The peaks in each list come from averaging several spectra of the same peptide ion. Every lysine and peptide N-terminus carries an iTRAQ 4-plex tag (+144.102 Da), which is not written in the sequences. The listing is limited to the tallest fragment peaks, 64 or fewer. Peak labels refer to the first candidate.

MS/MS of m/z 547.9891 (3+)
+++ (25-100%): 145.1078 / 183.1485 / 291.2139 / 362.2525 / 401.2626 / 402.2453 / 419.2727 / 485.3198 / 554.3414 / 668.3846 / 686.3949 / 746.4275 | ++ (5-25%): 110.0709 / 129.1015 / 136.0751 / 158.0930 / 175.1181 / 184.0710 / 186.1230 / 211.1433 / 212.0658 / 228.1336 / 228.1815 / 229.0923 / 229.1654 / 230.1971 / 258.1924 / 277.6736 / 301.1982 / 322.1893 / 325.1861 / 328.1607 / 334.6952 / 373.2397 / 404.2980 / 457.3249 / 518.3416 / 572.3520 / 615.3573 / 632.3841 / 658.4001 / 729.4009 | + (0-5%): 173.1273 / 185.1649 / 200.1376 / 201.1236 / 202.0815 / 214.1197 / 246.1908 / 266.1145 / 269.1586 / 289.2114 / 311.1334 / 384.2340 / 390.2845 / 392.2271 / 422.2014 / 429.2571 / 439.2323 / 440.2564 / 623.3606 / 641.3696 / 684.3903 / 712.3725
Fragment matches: whole tag (145.1078); internal-IS-CO (173.1273); internal-PL-CO (183.1485); internal-SN-H2O (184.0710); internal-NV-CO (186.1230); internal-NI-CO (200.1376); internal-IS (201.1236); internal-SN (202.0815); internal-PL (211.1433); internal-NV (214.1197); internal-NI (228.1336); internal-NN (229.0923); a1 (230.1971); b1 (258.1924); y1 (291.2139); internal-NPL (325.1861); internal-NNV (328.1607); y2-H2O (401.2626); y2-NH3 (402.2453); y2 (419.2727); internal-NPLN (439.2323); a3 (457.3249); b3 (485.3198); y3 (518.3416); b4-H2O (554.3414); b4 (572.3520); y4-NH3 (615.3573); y4 (632.3841); a5 (658.4001); b5-H2O (668.3846); b5 (686.3949); y5-NH3 (729.4009); y5 (746.4275)
Assignment: LNISNPLNNVQK
Estimated probability: 99%
Other contenders: none in contention
PTMs: only the fixed ones
Molecular formula: C66[13C]6H124N20[15N]2O21
Theoretical neutral mass: 1640.9453 Da
Matched intensity: 75%
Order taken from the database: N2-I3, P6-L7

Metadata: Taxon: Plasmodium falciparum. Ion dissociation was performed by HCD.